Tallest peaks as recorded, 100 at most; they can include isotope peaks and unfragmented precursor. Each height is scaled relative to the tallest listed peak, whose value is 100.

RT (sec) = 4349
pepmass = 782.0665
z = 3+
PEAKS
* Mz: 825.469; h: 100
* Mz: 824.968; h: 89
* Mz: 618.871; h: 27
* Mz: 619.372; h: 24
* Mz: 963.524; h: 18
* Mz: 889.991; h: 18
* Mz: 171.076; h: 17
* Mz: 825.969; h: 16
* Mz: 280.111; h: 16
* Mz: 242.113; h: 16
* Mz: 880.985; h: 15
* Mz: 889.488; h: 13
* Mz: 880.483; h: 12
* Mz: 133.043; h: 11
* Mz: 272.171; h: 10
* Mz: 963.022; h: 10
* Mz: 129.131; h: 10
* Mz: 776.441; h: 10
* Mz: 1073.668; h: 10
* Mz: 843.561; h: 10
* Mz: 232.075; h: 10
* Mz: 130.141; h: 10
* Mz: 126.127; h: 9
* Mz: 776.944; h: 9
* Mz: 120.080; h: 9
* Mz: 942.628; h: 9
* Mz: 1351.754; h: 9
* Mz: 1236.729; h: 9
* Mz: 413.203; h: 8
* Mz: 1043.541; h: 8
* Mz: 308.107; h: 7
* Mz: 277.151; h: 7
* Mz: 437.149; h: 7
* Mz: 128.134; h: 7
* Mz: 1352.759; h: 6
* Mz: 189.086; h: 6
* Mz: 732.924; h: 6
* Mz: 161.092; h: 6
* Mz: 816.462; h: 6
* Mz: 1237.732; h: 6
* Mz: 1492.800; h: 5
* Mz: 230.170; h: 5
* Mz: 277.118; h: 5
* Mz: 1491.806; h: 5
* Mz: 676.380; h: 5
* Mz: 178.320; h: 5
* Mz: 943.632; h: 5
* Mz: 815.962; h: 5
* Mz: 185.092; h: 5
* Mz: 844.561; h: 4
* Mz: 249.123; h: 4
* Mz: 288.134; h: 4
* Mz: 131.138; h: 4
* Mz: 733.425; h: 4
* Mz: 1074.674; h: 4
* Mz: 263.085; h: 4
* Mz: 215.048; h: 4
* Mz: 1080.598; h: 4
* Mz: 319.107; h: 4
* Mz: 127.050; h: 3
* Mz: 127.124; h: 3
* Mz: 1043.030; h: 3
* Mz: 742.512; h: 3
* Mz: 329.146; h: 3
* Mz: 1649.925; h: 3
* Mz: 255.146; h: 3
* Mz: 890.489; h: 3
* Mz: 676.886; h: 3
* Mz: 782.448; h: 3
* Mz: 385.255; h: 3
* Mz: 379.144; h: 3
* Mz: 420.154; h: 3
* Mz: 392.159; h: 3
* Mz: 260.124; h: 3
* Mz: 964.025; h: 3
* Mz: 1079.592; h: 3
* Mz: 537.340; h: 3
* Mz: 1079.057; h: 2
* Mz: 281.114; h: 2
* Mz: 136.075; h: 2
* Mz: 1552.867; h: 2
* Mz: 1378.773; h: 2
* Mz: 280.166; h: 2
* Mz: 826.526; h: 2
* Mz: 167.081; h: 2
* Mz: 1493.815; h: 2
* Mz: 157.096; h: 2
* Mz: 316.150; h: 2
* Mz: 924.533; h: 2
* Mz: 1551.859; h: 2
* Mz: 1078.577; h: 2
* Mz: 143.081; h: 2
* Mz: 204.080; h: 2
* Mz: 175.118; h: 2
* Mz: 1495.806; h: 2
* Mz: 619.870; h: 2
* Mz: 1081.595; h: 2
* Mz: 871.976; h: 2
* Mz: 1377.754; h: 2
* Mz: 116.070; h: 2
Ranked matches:
1) TSAC(+57.02)FEPSLDYMVTK(+229.16)IPR | 0.99
PTMs: carbamidomethylation on C4 and a TMT 6/10/11-plex tag on K15 | Formula: C101[13C]4H167N24[15N]O31S2 | Monoisotopic mass: 2343.1806 Da | Error: -1.2 ppm | Explained intensity: 90% | Bonds covered: 16 of 17 | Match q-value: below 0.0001 | Source protein: Carbamoyl-phosphate synthase [ammonia], mitochondrial (CPS1, P31327) | Protein's organism: Homo sapiens | Precursor neutral mass: 2343.178 Da
Labelled peaks: 175.118 y1 | 272.171 y2 | 385.255 y3 | 742.512 y4 | 843.561 y5 | 942.628 y6 | 1073.668 y7 | 537.340 y7++ | 1236.729 y8 | 618.871 y8++ | 1351.754 y9 | 676.380 y9++ | 732.924 y10++ | 1551.859 y11 | 776.441 y11++ | 824.968 y12++ | 889.488 y13++ | 963.022 y14++ | 1043.030 y15++ | 189.086 b2 | 260.124 b3 | 420.154 b4 | 255.146 y2-NH3 | 826.526 y5-NH3 | 815.962 y12-H2O++ | 816.462 y12-NH3++ | 880.483 y13-H2O++ | 880.985 y13-NH3++ | 171.076 b2-H2O | 242.113 b3-H2O | 161.092 a2 | 392.159 a4 | 157.096 internal-PS-CO | 167.081 internal-PS-H2O | 185.092 internal-PS | 204.080 internal-AC(+57.02)-CO | 232.075 internal-AC(+57.02) | 249.123 internal-FE-CO | 277.118 internal-FE | 280.111 internal-C(+57.02)F-CO | 308.107 internal-C(+57.02)F | 316.150 internal-SLD | 319.107 internal-SAC(+57.02) | 379.144 internal-AC(+57.02)F | 413.203 internal-PSLD | 437.149 internal-C(+57.02)FE | 120.080 Imm-F | 133.043 Imm-C(cam) | 136.075 Imm-Y | 230.170 intact tag | 126.127 reporter | 127.124 reporter | 128.134 reporter | 129.131 reporter | 130.141 reporter | 131.138 reporter | 281.114 internal-C(+57.02)F-CO isotope | 619.372 y8++ isotope | 619.870 y8++ 2nd isotope | 676.886 y9++ isotope | 733.425 y10++ isotope | 776.944 y11++ isotope | 825.469 y12++ isotope | 825.969 y12++ 2nd isotope | 844.561 y5 isotope | 889.991 y13++ isotope | 890.489 y13++ 2nd isotope | 943.632 y6 isotope | 963.524 y14++ isotope | 964.025 y14++ 2nd isotope | 1043.541 y15++ isotope | 1074.674 y7 isotope | 1237.732 y8 isotope | 1352.759 y9 isotope | 1552.867 y11 isotope

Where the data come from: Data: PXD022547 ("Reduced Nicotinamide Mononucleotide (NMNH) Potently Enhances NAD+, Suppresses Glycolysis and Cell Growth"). Sampled organism(s): Homo sapiens. The digest was prepared with trypsin. Run on Orbitrap Fusion Lumos, fragmented with HCD.